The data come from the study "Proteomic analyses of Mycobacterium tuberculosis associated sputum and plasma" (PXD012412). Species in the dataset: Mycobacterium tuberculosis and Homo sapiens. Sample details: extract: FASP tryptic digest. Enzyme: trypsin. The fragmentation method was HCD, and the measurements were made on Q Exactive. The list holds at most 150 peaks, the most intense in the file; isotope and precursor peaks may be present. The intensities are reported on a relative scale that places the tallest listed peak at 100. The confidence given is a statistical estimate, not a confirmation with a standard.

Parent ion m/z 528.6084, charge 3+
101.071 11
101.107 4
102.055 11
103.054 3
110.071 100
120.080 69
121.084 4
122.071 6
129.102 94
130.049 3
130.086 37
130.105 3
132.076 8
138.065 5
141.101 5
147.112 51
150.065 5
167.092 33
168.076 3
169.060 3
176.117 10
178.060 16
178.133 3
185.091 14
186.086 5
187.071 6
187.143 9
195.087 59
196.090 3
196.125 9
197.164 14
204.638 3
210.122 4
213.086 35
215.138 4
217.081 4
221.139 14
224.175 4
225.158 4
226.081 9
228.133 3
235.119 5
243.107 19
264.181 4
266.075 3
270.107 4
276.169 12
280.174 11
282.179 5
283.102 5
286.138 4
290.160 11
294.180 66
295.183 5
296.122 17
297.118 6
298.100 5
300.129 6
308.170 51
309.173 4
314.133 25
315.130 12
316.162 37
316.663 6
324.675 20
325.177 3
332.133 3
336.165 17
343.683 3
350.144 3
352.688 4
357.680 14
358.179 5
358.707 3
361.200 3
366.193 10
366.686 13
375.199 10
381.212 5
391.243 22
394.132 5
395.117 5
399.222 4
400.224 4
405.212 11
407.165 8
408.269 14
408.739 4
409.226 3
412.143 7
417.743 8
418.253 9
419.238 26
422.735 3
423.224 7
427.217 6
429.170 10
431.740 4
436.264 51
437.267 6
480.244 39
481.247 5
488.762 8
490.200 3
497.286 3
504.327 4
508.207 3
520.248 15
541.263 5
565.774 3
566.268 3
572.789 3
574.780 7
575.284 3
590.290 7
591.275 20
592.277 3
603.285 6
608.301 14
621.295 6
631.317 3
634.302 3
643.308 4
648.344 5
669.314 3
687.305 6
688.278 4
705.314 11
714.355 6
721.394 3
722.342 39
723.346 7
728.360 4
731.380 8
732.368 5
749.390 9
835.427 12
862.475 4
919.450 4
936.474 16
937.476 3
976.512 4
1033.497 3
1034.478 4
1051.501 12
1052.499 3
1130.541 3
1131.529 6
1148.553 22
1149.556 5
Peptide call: KLGHPDTLNQGEFK
Estimated confidence: secure
Modified residues: none
Elemental formula: C70H110N20O22
Calculated mass: 1582.8104 Da
Mass error: -4.4 ppm
Intensity explained: 80%
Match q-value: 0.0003
From protein: Protein S100-A9 (S100A9, P06702)
Residues: 25-38
Organism: Homo sapiens
Stretches of unproven order: L2-G3
Peak identities: imm H (110.071); y1-H2O (129.102); imm F (120.080); y2 (294.180); int(GH) (195.087); int(LGH) (308.170); y1 (147.112); b4 (436.264); y4 (480.244); y6 (722.342); y1-NH3 (130.086); b6-NH3^2+ (316.162); int(PD) (213.086); int(GH-CO) (167.092); b4-NH3 (419.238); int(PDT) (314.133); y10 (1148.553); y5-NH3 (591.275); b6^2+ (324.675); int(NQ) (243.107); int(PDT-H2O) (296.122); y8 (936.474); a4 (408.269); int(PD-CO) (185.091); y5 (608.301); b7-NH3^2+ (366.686); y2-H2O (276.169); y7 (835.427); int(QGE) (315.130); y9 (1051.501); y6-NH3 (705.314); imm Q (101.071); y3-H2O (405.212); imm E (102.055); b7^2+ (375.199); int(NQGE) (429.170); b7-H2O^2+ (366.193); int(TL-CO) (187.143); b7 (749.390); b4-H2O (418.253); b7-H2O (731.380); b9^2+ (488.762); int(GHPD) (407.165); y5-H2O (590.290); y10^2+ (574.780); y6 isotope (723.346); y3 (423.224); int(NQG) (300.129); int(QGE-H2O) (297.118); b6-NH3^2+ isotope (316.663); y10-NH3 (1131.529); b4 isotope (437.267); int(GE) (187.071); int(PDTL) (427.217); y10 isotope (1149.556); y2 isotope (295.183); b6 (648.344); b3-H2O^2+ (141.101); int(HP) (235.119); y4 isotope (481.247); int(QG) (186.086); b3-NH3 (282.179); b7-NH3 (732.368); b8 (862.475); b2-NH3 (225.158); b2-H2O (224.175); y11^2+ (643.308); a1 (101.107); b9 (976.512); b8^2+ (431.740); int(LGH) isotope (309.173); imm F isotope (121.084); y13^2+ (728.360); y9-NH3 (1034.478); int(TL) (215.138); b4-NH3^2+ (210.122); int(DT) (217.081); y8-NH3 (919.450); int(PDTLNQ) (669.314); y11-H2O^2+ (634.302); y10-H2O^2+ (565.774); y8 isotope (937.476); int(GE-H2O) (169.060); y1-H2O isotope (130.105); b6^2+ isotope (325.177); y5-NH3 isotope (592.277); b8-H2O^2+ (422.735); int(LN) (228.133); a7 (721.394); y10^2+ isotope (575.284); y10-NH3^2+ (566.268); b6-NH3 (631.317); int(HPD) (350.144); y9-H2O (1033.497); int(GH) isotope (196.090); y10-H2O (1130.541); y9 isotope (1052.499); b11-NH3^2+ (572.789)